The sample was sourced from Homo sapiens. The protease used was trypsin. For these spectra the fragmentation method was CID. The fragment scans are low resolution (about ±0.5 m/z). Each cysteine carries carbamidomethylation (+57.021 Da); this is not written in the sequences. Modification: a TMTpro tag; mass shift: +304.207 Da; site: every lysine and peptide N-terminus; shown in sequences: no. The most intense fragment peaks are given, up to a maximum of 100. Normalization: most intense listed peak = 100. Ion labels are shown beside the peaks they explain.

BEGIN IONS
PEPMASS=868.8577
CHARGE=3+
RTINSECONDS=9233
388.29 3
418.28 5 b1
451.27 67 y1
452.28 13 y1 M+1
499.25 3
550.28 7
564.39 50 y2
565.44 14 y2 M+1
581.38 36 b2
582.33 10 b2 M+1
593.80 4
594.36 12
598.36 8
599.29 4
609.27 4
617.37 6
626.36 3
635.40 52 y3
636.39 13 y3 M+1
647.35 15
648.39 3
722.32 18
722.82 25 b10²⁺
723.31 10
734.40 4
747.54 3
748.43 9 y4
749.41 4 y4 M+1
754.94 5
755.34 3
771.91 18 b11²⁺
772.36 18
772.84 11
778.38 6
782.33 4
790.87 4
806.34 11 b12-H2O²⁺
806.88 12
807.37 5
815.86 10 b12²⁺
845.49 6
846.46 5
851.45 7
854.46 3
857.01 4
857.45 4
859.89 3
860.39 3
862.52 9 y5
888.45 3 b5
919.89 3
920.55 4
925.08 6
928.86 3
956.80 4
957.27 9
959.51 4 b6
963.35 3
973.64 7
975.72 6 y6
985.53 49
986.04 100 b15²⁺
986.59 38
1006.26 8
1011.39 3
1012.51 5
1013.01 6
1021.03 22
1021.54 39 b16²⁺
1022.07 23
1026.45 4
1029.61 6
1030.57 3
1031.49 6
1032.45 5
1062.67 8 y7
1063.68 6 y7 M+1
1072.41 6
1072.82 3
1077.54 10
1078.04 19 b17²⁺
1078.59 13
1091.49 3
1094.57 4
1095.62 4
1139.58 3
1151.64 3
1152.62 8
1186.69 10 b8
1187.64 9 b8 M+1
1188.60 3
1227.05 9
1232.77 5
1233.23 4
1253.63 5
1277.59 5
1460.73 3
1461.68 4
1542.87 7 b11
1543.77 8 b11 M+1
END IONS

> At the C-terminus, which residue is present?
That is lysine (K).

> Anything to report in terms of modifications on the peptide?
No reportable modification.

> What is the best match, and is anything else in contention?
LYPPLANIQEVSINIAIK
ID confidence: 0.99
Also possible: none

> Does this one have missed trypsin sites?
None present.